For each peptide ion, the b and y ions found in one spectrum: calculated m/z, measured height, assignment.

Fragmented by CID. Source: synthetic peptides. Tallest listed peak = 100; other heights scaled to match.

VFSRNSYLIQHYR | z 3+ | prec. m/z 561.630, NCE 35
175.1190; 9 (y1) | 238.1242; 6 (y3++) | 247.1441; 3 (b2) | 302.1535; 4 (y4++) | 334.1761; 1 (b3) | 338.1823; 21 (y2) | 346.1797; 2 (b6++) | 358.6956; 13 (y5++) | 415.2376; 13 (y6++) | 427.7114; 8 (b7++) |
475.2412; 73 (y3) | 484.2534; 15 (b8++) | 490.2773; 6 (b4) | 496.7693; 5 (y7++) | 540.2853; 22 (y8++) | 540.7955; 22 (b9++) | 597.3067; 1 (y9++) | 603.2997; 100 (y4) | 604.3202; 34 (b5) | 673.3542; 16 (b11++) |
675.3573; 4 (y10++) | 691.3522; 10 (b6) | 716.3839; 58 (y5) | 718.8733; 36 (y11++) | 754.8859; 7 (b12++) | 792.4075; 31 (y12++) | 829.4679; 19 (y6) | 854.4155; 34 (b7) | 967.4996; 54 (b8) | 992.5312; 2 (y7) |
1080.5836; 13 (b9) | 1193.6062; 1 (y9) | 1208.6422; 5 (b10)

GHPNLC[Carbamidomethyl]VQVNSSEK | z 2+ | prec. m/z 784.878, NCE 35
276.1554; 1 (y2) | 292.1404; 1 (b3) | 363.1874; 1 (y3) | 396.1983; 1 (y7++) | 406.1833; 1 (b4) | 450.2195; 2 (y4) | 503.2504; 1 (b9++) | 519.2674; 6 (b5) | 560.2719; 1 (b10++) | 564.2624; 7 (y5) |
582.2899; 1 (y10++) | 603.7878; 1 (b11++) | 639.3113; 1 (y11++) | 647.3038; 1 (b12++) | 663.3308; 5 (y6) | 679.2980; 13 (b6) | 687.8377; 100 (y12++) | 756.3672; 3 (y13++) | 778.3665; 3 (b7) | 791.3893; 4 (y7) |
890.4578; 7 (y8) | 906.4250; 4 (b8) | 1005.4935; 5 (b9) | 1050.4884; 14 (y9) | 1119.5364; 2 (b10) | 1163.5725; 8 (y10) | 1206.5684; 1 (b11) | 1277.6155; 3 (y11) | 1293.6005; 1 (b12) | 1374.6682; 68 (y12) |
1422.6431; 3 (b13)

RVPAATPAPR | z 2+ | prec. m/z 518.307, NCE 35
175.1190; 9 (y1) | 248.1555; 1 (b5++) | 256.1768; 15 (b2) | 272.1717; 8 (y2) | 298.6794; 1 (b6++) | 342.1954; 1 (y7++) | 343.2088; 1 (y3) | 347.2057; 1 (b7++) | 353.2296; 1 (b3) | 382.7243; 1 (b8++) |
390.7218; 13 (y8++) | 424.2667; 5 (b4) | 431.2507; 2 (b9++) | 440.2560; 20 (y9++) | 440.2616; 20 (y4) | 495.3038; 7 (b5) | 541.3093; 6 (y5) | 596.3515; 25 (b6) | 612.3464; 10 (y6) | 683.3835; 4 (y7) |
693.4042; 2 (b7) | 764.4413; 75 (b8) | 780.4363; 100 (y8) | 861.4941; 14 (b9) | 879.5047; 59 (y9)

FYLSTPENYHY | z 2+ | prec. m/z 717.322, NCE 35
311.1390; 36 (b2) | 319.1401; 1 (y2) | 363.1481; 1 (y5++) | 411.6745; 1 (y6++) | 424.2231; 23 (b3) | 462.1983; 1 (y7++) | 482.2034; 4 (y3) | 511.2551; 7 (b4) | 562.2563; 7 (y9++) | 596.2463; 3 (y4) |
612.3028; 14 (b5) | 626.7853; 18 (b10++) | 643.7880; 3 (y10++) | 725.2889; 1 (y5) | 822.3417; 100 (y6) | 838.3981; 1 (b7) | 923.3893; 24 (y7) | 952.4411; 1 (b8) | 1010.4214; 49 (y8) | 1115.5044; 1 (b9) |
1123.5055; 32 (y9) | 1252.5634; 1 (b10) | 1286.5688; 1 (y10)

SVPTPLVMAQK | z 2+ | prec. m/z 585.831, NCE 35
187.1077; 1 (b2) | 275.1714; 1 (y2) | 284.1605; 1 (b3) | 345.2044; 1 (y6++) | 346.2085; 1 (y3) | 385.2082; 1 (b4) | 444.2546; 1 (y8++) | 477.2490; 1 (y4) | 482.2609; 1 (b5) | 492.7810; 100 (y9++) |
542.3152; 1 (y10++) | 689.4014; 1 (y6) | 694.4134; 1 (b7) | 786.4542; 4 (y7) | 825.4539; 1 (b8) | 887.5019; 1 (y8) | 896.4910; 1 (b9) | 984.5547; 9 (y9) | 1024.5496; 1 (b10)

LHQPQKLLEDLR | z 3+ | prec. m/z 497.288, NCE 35
175.1190; 2 (y1) | 190.1080; 1 (b3++) | 202.1186; 1 (y3++) | 238.6344; 1 (b4++) | 251.1503; 51 (b2) | 288.2030; 100 (y2) | 302.6637; 1 (b5++) | 323.1819; 1 (y5++) | 366.7112; 4 (b6++) | 379.2088; 33 (b3) |
403.2299; 5 (y3) | 423.2532; 18 (b7++) | 443.7715; 2 (y7++) | 476.2616; 1 (b4) | 479.7953; 12 (b8++) | 507.8008; 1 (y8++) | 532.2725; 20 (y4) | 544.3166; 4 (b9++) | 556.3271; 69 (y9++) | 601.8300; 69 (b10++) |
604.3202; 9 (b5) | 620.3564; 20 (y10++) | 645.3566; 23 (y5) | 658.3721; 1 (b11++) | 688.8859; 5 (y11++) | 732.4152; 5 (b6) | 758.4407; 12 (y6) | 845.4992; 1 (b7) | 886.5356; 3 (y7) | 958.5833; 1 (b8) |
1014.5942; 1 (y8) | 1111.6470; 1 (y9)

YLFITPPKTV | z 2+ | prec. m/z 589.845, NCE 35
219.1339; 3 (y2) | 277.1547; 22 (b2) | 321.6947; 1 (y6++) | 347.2289; 1 (y3) | 378.2367; 1 (y7++) | 424.2231; 38 (b3) | 444.2816; 3 (y4) | 451.7709; 10 (y8++) | 508.3130; 3 (y9++) | 531.3051; 21 (b9++) |
537.3071; 29 (b4) | 541.3344; 100 (y5) | 638.3548; 39 (b5) | 642.3821; 81 (y6) | 735.4076; 2 (b6) | 755.4662; 24 (y7) | 832.4603; 1 (b7) | 902.5346; 36 (y8) | 960.5553; 5 (b8) | 1015.6187; 1 (y9) |
1061.6030; 5 (b9)